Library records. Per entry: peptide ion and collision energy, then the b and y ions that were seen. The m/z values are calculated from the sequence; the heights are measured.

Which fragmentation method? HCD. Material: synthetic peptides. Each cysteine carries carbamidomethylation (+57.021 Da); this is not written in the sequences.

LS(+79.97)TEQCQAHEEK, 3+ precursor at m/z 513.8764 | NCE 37
147.113	610 <y1>;
203.103	160 <y3^2>;
276.155	430 <y2>;
281.090	140 <b2>;
405.198	610 <y3>;
451.195	180 <y7^2>;
515.225	100 <y8^2>;
542.257	1000 <y4>;
579.746	130 <y9^2>;
613.294	680 <y5>;
741.353	290 <y6>;
901.383	1000 <y7>;
1029.442	380 <y8>;
1158.484	110 <y9>

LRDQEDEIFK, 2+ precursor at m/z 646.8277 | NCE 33
147.113	290 <y1>;
270.192	30 <b2>;
294.181	400 <y2>;
379.177	50 <b6^2>;
385.219	50 <b3>;
407.265	40 <y3>;
443.699	40 <b7^2>;
513.278	30 <b4>;
536.308	50 <y4>;
590.286	10 <y9^2>;
642.321	70 <b5>;
651.335	10 <y5>;
757.348	440 <b6>;
886.390	1000 <b7>;
999.474	370 <b8>;
1023.463	30 <y8>;
1146.543	110 <b9>

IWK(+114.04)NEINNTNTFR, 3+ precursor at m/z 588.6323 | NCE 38
175.119	480 <y1>;
300.171	290 <b2>;
322.187	190 <y2>;
423.235	270 <y3>;
537.278	640 <y4>;
542.309	130 <b3>;
638.326	550 <y5>;
752.369	550 <y6>;
785.394	180 <b5>;
866.411	1000 <y7>;
979.496	260 <y8>;
1108.538	160 <y9>;
1222.581	240 <y10>